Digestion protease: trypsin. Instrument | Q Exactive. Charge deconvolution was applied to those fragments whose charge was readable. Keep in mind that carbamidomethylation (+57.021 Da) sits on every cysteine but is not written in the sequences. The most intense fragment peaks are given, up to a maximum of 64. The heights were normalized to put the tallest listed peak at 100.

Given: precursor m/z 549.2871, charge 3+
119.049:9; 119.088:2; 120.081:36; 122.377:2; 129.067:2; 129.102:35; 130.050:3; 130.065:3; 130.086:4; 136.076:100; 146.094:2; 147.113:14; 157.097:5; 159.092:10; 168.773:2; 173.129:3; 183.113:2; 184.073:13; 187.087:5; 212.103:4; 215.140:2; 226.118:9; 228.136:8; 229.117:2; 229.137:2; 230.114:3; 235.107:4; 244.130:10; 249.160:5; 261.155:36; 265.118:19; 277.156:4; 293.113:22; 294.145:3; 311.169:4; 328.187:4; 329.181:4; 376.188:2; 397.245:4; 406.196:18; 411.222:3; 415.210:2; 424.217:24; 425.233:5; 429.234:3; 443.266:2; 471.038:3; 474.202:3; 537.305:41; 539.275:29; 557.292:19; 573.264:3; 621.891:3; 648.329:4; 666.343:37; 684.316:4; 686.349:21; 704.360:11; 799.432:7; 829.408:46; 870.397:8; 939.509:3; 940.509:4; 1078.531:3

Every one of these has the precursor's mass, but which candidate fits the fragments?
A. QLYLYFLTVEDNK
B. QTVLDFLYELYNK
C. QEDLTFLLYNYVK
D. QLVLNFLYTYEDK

QTVLDFLYELYNK, listed as B.

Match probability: 0.99
Fragment ions:
  136.076 immonium Y
  829.408 y6
  537.305 y4
  666.343 y5
  261.155 y2
  120.081 immonium F
  129.102 y1-18
  539.275 b5-18
  424.217 y3
  293.113 int(YE)
  686.349 b6-18
  557.292 b5
  265.118 int(YE-28)
  406.196 int(LYE)
  147.113 y1
  704.360 b6
  244.130 y2-17
  799.432 b7-18
  249.160 int(LY-28)
  311.169 b3-18
  648.329 y5-18
  130.086 y1-17
  329.181 b3
  212.103 b2-18
  277.156 int(LY)
  328.187 int(VLD)
  230.114 b2
  429.234 int(TVLD)
  376.188 int(LDF)
  415.210 y6(2+)
  229.117 int(LD)